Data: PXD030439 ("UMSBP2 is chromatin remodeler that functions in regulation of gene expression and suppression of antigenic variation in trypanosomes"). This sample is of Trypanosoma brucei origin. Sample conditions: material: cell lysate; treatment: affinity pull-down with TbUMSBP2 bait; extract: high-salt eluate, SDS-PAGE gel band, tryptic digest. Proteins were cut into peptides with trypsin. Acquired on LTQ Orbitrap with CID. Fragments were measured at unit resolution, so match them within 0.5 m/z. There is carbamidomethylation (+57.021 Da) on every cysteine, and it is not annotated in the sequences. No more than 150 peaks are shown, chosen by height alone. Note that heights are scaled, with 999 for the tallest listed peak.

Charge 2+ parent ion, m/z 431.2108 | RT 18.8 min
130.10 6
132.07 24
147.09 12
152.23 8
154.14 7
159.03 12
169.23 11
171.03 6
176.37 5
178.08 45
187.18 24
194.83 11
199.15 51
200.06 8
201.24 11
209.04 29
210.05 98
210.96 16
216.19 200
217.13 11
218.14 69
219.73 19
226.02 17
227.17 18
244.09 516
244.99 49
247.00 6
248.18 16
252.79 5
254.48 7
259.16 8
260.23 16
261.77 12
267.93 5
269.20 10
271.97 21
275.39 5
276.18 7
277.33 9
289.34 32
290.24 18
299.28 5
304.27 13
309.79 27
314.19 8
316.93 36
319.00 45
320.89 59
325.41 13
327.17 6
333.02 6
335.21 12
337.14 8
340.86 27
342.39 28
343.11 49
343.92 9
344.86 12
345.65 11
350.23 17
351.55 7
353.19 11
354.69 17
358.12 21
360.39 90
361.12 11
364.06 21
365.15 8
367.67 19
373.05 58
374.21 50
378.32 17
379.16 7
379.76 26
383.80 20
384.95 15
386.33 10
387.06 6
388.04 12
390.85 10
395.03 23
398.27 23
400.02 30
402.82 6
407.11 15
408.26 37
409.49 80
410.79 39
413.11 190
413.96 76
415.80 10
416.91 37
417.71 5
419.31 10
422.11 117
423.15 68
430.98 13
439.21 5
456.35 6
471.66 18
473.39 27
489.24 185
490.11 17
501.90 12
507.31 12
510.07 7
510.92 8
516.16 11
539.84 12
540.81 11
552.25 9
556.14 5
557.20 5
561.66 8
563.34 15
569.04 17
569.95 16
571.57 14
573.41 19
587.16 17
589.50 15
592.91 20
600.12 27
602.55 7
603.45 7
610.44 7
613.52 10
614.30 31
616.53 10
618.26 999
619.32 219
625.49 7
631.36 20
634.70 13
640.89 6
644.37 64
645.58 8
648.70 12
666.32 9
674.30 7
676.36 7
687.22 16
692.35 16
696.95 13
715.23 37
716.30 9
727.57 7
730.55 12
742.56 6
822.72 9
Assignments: y(6) at 618.26; b(2) at 244.09; y(6) M+1 at 619.32; a(2) at 216.19; y(5) at 489.24; precursor-H2O 2+ at 422.11; y(4) at 360.39; y(2) at 218.14; b(6) at 644.37; b(3) at 373.05; y(4)-NH3 at 343.11; b(7) at 715.23; y(5) M+1 at 490.11; b(7) M+1 at 716.30
Matches:
#1 GWEEAAAK 99%
Mods: none; Elemental formula: C38H56N10O13; Calculated mass: 860.4028 Da; Error: +4.9 ppm; Cleavages seen: 5 of 7; Protein: Hydroxymethylglutaryl-CoA synthase (Tb08.11J15.640, Q57YL2); Location: 428-435; Precursor neutral mass: 860.407 Da; Stretches of unproven order: G1-W2